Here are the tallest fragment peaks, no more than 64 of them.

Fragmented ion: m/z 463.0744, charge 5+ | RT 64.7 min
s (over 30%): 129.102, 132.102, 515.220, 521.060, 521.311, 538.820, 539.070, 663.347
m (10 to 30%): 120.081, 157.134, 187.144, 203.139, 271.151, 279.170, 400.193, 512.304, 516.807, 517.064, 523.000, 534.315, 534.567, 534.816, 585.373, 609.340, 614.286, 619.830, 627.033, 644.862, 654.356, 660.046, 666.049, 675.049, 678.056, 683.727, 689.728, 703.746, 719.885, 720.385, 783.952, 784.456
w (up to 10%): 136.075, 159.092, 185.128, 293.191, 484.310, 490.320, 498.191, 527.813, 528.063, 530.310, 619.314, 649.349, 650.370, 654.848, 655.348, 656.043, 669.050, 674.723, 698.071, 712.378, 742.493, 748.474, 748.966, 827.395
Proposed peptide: RNEDVQLRLNSIKKLSTIAL
Probability correct: 99%
Chemical formula: C100H179N31O31
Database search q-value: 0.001
What each peak is:
132.102	y(1)
185.128	y(2)-H2O
203.139	y(2)
271.151	b(2)
400.193	b(3)
498.191	b(4)-NH3
515.220	b(4)
585.373	y(11)-H2O^2+
614.286	b(5)
619.830	b(10)^2+
654.848	b(11)-NH3^2+
655.348	b(11)-NH3^2+ 13C
663.347	b(11)^2+
666.049	b(17)^3+
703.746	b(18)^3+
719.885	b(12)^2+
720.385	b(12)^2+ 13C
783.952	b(13)^2+
784.456	b(13)^2+ 13C

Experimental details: Species listed for the study: Escherichia coli and Homo sapiens. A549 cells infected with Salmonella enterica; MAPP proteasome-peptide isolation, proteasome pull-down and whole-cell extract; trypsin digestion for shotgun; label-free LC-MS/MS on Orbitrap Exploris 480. The sample: strain: A549; material: cells. The peptides under study were measured in the absence of a protease digestion step. Tandem mass spectra were obtained on Orbitrap Exploris 480 by means of HCD fragmentation.